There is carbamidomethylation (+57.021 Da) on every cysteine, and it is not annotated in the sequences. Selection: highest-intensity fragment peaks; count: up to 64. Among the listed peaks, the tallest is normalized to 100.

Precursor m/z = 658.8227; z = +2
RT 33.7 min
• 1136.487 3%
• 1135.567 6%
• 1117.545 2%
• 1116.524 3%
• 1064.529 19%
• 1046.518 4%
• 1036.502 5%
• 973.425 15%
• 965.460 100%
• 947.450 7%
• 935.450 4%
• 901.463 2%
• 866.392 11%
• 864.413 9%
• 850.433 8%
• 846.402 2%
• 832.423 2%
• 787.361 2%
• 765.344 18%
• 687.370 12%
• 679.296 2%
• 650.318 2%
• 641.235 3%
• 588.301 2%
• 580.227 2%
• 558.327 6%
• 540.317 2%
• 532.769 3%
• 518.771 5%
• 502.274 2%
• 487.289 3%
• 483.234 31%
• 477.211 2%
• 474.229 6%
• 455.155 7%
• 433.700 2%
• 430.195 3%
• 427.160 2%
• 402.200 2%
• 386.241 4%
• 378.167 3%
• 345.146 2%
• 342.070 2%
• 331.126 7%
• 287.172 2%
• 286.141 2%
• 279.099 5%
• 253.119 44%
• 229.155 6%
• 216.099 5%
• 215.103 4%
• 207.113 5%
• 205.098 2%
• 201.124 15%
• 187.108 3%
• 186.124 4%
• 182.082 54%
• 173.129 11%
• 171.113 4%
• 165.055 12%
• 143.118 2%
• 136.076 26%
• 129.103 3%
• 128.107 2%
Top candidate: VTGKTAEYDVAY
How sure: 99%
Modifications: none
Chemical formula: C59H89N13O21
Theoretical neutral mass: 1315.6296 Da
Precursor mass error: +0.9 ppm
Matched intensity: 72%
Protein: Collagen alpha-1(VI) chain (COL6A1, P12109)
Residues: 987-998
Species: Homo sapiens
Measured neutral mass: 1315.631 Da
Residues the ladder does not order: V1-T2, G3-K4
Ions assigned:
182.082,y1+
253.119,y2+
1116.524,y10+
201.124,b2+
386.241,b4+
487.289,b5+
558.327,b6+
687.370,b7+
850.433,b8+
965.460,b9+
483.234,b9++
1064.529,b10+
532.769,b10++
1135.567,b11+
540.317,b6-H2O+
832.423,b8-H2O+
947.450,b9-H2O+
474.229,b9-H2O++
1046.518,b10-H2O+
173.129,a2+
650.318,parent-NH3++
143.118,int(VA-CO)
171.113,int(VA)
186.124,int(GK)
187.108,int(DV-CO)
215.103,int(DV)
279.099,int(YD)
286.141,int(DVA)
287.172,int(TGK)
378.167,int(YDV)
136.076,immonium Y

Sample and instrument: The origin of the sample is Homo sapiens. Sample conditions: method: Orbitrap Fusion Lumos, chymotrypsin digest, EThcD. Proteins were proteolysed with chymotrypsin. Fragmentation = HCD.